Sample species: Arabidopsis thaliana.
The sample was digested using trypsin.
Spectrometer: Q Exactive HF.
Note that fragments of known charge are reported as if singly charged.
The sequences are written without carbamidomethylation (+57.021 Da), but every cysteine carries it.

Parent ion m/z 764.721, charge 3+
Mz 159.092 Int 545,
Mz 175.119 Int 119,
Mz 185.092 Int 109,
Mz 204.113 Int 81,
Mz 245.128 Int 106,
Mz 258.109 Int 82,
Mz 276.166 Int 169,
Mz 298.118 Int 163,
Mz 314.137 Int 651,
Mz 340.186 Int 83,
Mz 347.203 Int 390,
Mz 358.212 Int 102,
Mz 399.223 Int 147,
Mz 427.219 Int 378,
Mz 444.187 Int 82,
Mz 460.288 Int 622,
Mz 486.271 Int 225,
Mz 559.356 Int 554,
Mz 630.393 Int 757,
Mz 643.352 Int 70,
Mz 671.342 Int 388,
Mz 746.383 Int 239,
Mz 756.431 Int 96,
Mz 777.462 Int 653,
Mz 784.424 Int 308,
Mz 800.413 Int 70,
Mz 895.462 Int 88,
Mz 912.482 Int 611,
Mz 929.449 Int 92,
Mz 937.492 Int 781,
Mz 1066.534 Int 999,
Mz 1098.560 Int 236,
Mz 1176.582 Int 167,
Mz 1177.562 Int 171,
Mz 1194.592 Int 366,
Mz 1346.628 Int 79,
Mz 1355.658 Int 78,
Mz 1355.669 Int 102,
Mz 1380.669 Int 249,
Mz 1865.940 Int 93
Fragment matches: 175.119 = y1 +R, 276.166 = y2 +T, 347.203 = y3 +A, 460.288 = y4 +L, 559.356 = y5 +V, 630.393 = y6 +A, 777.462 = y7 +F, 937.492 = y8 +C, 1066.534 = y9 +E, 1194.592 = y10 +Q, 1380.669 = y11 +W, 1865.940 = y15, 185.092 = b2 +SP, 314.137 = b3 +E, 427.219 = b4 +L, 671.342 = b6 +PF, 784.424 = b7 +L, 912.482 = b8 +Q, 1098.560 = b9 +W, 1355.658 = b11 +QE, 1176.582 = y10-H2O, 1177.562 = y10-NH3, 895.462 = b8-NH3, 399.223 = a4, 756.431 = a7, 245.128 = internal PF, 258.109 = internal QE, 340.186 = internal PEL, 358.212 = internal LPF, 444.187 = internal WQE, 486.271 = internal PFLQ, 800.413 = internal PFLQWQ, 159.092 = immonium W
Rank 1: SPELPFLQWQECFAVLATR, 99%
Modified residues: only the fixed ones | Formula: C106H158N26O29S | Explained intensity: 93% | Order taken from the database: S1-P2, P5-F6